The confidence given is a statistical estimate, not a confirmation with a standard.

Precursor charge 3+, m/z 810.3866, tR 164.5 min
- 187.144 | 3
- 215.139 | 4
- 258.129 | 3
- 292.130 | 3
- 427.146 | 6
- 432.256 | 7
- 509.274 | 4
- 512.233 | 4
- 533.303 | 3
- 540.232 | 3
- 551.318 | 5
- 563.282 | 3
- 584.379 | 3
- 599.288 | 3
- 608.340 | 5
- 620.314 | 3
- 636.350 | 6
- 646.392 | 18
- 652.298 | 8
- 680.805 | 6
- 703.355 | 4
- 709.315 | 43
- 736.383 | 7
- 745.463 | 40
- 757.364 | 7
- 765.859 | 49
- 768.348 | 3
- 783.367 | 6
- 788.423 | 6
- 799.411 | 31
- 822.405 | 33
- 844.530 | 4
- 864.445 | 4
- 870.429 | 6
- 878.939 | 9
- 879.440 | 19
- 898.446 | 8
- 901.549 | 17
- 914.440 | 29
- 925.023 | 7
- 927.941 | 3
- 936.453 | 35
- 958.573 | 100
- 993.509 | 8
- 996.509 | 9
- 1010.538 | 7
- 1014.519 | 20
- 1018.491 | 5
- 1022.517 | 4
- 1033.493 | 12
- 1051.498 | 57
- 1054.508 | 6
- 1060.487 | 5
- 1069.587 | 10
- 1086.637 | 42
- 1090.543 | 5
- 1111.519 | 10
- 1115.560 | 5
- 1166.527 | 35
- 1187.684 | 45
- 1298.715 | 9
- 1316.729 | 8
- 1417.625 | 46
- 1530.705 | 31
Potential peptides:
  EAEDIDLILGGHDHDYYGLQR, 99%
PTMs: none
Chemical formula: C106H157N29O37
Error: +3.5 ppm
Explained intensity: 49%
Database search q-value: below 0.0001
Residues whose order the peaks leave open: E1-I5, Y17-R21
Peak annotations:
mz,ion
1051.50,y8
765.86,y13++
1417.63,y12
709.32,y12++
936.45,y16++
1166.53,y9
822.41,y14++
1530.71,y13
799.41,y6
914.44,y7
879.44,y15++ iso1
1033.49,y8-H2O
878.94,y15++
652.30,y10++
680.81,y11++
427.15,b4-H2O
870.43,y15-NH3++
636.35,y5
540.23,b5-H2O
768.35,b7-H2O
927.94,y16-NH3++
Looks chimeric with: TIYQGPPTGVVQTQGGVVTLGSIR/3 at m/z 810.11, with b2 215.14, y4 432.26, b5 563.28, y6 646.39, y7 745.46, y8 844.53, y9 901.55, y10 958.57, y12 1187.68

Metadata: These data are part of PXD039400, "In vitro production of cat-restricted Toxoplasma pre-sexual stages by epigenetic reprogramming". Organisms in this study: Homo sapiens and Toxoplasma gondii RH. The sample: strain: RH AP2XII-1 mAID / AP2XI-2 mAID; material: infected human foreskin fibroblast cells; genotype: AP2XII-1 and AP2XI-2 conditional double knockdown (auxin-inducible degron); treatment: indole-3-acetic acid (AP2 depletion); time: 48 h; medium: DMEM with 10% fetal bovine serum. The proteins had been digested by trypsin. Data acquired on Q Exactive HF.